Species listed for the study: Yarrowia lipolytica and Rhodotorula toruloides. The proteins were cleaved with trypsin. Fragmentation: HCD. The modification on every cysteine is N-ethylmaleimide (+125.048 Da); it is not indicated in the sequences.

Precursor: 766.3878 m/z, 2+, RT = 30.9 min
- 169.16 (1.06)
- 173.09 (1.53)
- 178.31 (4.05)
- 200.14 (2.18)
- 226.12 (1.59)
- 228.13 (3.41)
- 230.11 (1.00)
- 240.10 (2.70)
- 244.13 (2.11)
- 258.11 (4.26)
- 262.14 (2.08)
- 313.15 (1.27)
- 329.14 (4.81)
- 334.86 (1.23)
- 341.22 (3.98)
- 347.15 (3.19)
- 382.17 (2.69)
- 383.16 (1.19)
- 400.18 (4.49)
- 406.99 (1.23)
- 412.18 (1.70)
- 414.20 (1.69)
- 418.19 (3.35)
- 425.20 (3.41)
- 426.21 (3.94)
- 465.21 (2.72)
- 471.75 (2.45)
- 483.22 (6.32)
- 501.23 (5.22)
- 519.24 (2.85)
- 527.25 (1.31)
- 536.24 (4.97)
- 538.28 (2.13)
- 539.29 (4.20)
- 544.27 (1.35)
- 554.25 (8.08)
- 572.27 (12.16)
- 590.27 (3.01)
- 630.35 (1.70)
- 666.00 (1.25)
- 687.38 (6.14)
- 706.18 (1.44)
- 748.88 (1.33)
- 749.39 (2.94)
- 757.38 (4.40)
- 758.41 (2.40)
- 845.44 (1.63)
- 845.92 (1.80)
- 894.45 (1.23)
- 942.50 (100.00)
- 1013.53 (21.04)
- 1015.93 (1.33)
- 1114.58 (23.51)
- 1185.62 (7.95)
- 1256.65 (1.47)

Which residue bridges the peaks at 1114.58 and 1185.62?
Gap: 71.04 | Match: alanine (A) | Residue mass: 71.04

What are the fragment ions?
630.35 y6 | 687.38 y7 | 758.41 y8 | 845.44 y9 | 942.50 y10 | 471.75 y10 2+ | 1013.53 y11 | 1114.58 y12 | 1185.62 y13 | 1256.65 y14 | 347.15 b4 | 418.19 b5 | 519.24 b6 | 590.27 b7 | 258.11 b3-H2O | 329.14 b4-H2O | 400.18 b5-H2O | 501.23 b6-H2O | 572.27 b7-H2O | 757.38 p-H2O 2+ | 173.09 TA internal | 226.12 AGP internal | 244.13 TAA internal

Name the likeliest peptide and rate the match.
SSTAATAPSAGPSTGLR (prob. 0.99)

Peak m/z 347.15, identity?
You are looking at b4 at m/z 347.15, which corresponds to the first 4 residues (SSTA), charge 1+.

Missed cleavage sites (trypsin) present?
None.

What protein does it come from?
BY PROTMAP: gi|472581915|gb|EMS19623.1| kinesin family member 20/23 [Rhodosporidium toruloides NP11] gi|647394960|emb|CDR36196.1| RHTO0S01e16358g1_1 [Rhodosporidium toruloides] (FGENESH: predicted gene_1.748, A0A0K3C8F1, Rhodotorula toruloides), residues 11 to 27.